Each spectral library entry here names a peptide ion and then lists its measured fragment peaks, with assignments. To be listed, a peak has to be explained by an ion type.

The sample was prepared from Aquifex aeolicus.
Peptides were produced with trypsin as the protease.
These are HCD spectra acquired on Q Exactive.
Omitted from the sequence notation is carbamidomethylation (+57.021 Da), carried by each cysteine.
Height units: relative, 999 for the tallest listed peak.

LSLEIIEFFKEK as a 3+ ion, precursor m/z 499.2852
173.128|999 = a2
183.113|112 = b2-H2O
199.180|139 = internal II-CO
201.123|733 = b2
215.139|578 = internal LE-CO
227.175|104 = internal II
243.134|596 = internal LE
258.146|153 = y2-H2O
276.156|71 = y2
312.156|67 = internal SLE-H2O
330.165|480 = internal SLE
356.218|155 = internal LEI
404.250|227 = y3
405.214|72 = y6-H2O²⁺
443.251|218 = b4
470.760|75 = y7²⁺
551.319|132 = y4
556.333|72 = b5
583.319|158 = y9-NH3²⁺
591.825|130 = y9²⁺
698.386|430 = y5
809.414|138 = y6-H2O
827.426|639 = y6
940.507|700 = y7
1053.604|276 = y8
1182.646|250 = y9
Est. probability: 0.99